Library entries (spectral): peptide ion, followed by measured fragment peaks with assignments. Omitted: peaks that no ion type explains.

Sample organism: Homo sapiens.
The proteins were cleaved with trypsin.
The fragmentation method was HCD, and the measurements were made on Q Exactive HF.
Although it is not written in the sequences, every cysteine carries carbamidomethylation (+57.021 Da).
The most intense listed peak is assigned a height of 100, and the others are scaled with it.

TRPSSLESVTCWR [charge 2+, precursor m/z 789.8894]
159.091 15 immonium W
175.119 48 y1
241.129 74 b2-17
258.156 40 b2
661.308 21 y11(2+)
771.399 27 b7
780.884 35 prec-18(2+)
808.375 39 y6
937.419 8 y7
1137.534 6 y9
1138.532 7 y9 M+1
1218.570 6 b11
1224.570 7 y10
1225.583 7 y10 M+1
1321.621 100 y11
Estimated confidence: very high, 99%

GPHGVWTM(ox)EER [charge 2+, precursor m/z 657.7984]
102.056 7 immonium E
110.072 100 immonium H
112.087 12 immonium R-17
127.087 31 a2
155.081 14 b2
158.093 8 y1-17
175.119 39 y1
274.130 58 b3-18
292.140 34 b3
294.156 16 internal HGV
304.162 27 y2
349.156 17 b4
420.234 15 a5
448.231 18 b5
548.761 32 y9-64(2+)
580.761 30 y9(2+)
617.287 15 y5-64
681.284 7 y5
803.363 37 y6-64
867.364 20 y6
902.436 18 y7-64
959.458 64 y8-64
966.429 6 y7
1023.454 27 y8
1096.513 16 y9-64
1160.513 10 y9
Estimated confidence: very high, 99%

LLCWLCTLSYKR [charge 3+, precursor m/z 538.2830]
133.043 37 immonium C(cam)
136.076 48 immonium Y
159.092 36 immonium W
175.120 39 y1
199.181 74 a2
215.139 5 internal TL
227.174 14 b2
272.173 18 internal WL-28
274.122 17 internal LC
300.171 9 internal WL
303.212 7 y2
319.123 81 internal CW-28
347.117 44 internal CW
387.204 6 b3
460.203 22 internal LCW
464.234 8 y7(2+)
466.278 21 y3
520.783 9 y8(2+)
553.308 41 y4
573.279 6 b4
605.311 8 y9-17(2+)
613.826 7 y9(2+)
666.395 38 y5
693.838 11 y10(2+)
767.441 57 y6
927.469 100 y7
1040.559 81 y8
1042.535 13 b8-18
1226.637 9 y9
Estimated confidence: very high, 99%